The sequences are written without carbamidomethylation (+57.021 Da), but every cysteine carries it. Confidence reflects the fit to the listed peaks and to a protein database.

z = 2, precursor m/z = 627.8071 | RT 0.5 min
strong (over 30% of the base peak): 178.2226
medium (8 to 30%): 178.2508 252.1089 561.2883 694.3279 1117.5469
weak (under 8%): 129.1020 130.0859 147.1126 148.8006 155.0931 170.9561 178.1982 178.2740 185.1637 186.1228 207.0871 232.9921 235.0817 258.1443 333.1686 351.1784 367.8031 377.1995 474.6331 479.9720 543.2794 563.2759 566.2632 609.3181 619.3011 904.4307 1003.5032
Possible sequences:
1. HNVSQQPSTEK (confidence 0.99)
Modified residues: none; Chemical formula: C51H83N17O20; Monoisotopic mass: 1253.6000 Da; Share of listed intensity explained: 45%; Cleavages seen: 7 of 10; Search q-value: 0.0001; Order taken from the database: S4-Q5, P7-S8, T9-E10
What each peak is:
y_5	561.2883
b_2	252.1089
b_6	694.3279
y_10	1117.5469
y_9	1003.5032
y_8	904.4307
y_1	147.1126
y_1-H2O	129.1020
b_3-H2O	333.1686
b_3	351.1784
b_5	566.2632
y_5-H2O	543.2794
parent-NH3^2+	619.3011
y_1-NH3	130.0859
b_2-NH3	235.0817
y_2-H2O	258.1443
y_3	377.1995

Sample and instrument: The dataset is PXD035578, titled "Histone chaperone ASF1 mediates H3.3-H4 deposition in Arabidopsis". The sample derives from Arabidopsis thaliana. Sample conditions: strain: Col-0; method: IP-MS, 140 min gradient, Orbitrap. Protease for the digest: trypsin. The method of fragmentation was HCD.